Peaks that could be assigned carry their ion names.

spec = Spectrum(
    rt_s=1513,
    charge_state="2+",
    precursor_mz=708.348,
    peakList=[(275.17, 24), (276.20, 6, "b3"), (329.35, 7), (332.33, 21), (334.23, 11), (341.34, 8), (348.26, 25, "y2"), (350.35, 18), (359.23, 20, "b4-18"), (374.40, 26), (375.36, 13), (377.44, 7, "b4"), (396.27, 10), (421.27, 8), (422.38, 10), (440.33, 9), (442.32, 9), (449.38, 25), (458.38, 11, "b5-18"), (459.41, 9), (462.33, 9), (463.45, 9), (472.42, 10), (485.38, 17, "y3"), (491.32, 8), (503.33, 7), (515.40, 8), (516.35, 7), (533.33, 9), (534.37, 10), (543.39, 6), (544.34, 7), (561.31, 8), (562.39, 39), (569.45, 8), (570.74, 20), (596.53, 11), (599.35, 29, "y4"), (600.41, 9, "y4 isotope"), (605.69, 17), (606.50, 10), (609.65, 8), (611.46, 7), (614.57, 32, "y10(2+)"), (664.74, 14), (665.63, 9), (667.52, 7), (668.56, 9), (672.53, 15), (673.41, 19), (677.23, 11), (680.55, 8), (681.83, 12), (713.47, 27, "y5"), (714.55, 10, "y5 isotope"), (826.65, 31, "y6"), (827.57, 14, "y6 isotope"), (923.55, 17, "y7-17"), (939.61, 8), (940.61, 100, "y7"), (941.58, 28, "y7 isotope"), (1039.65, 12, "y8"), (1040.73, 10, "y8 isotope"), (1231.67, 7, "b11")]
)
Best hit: STSTVNLNNHYR[+10.0083]
Assignment confidence: 99%
PTMs: a heavy SILAC label on R12 | Formula: C52[13C]6H92N16[15N]4O21 | Monoisotopic mass: 1414.6829 Da | Explained intensity: 44% | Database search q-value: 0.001 | Species: Saccharomyces cerevisiae | Precursor neutral mass: 1414.681 Da

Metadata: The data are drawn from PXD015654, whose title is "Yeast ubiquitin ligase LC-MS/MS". The biological source of the sample is Saccharomyces cerevisiae. Sample conditions: material: cells; medium: synthetic complete medium (SILAC light/heavy); time: early logarithmic phase. Proteins were subjected to digestion with trypsin. Instrument: LTQ Orbitrap Velos; fragmentation: CID. MS2 resolution: low (0.5 m/z tolerance).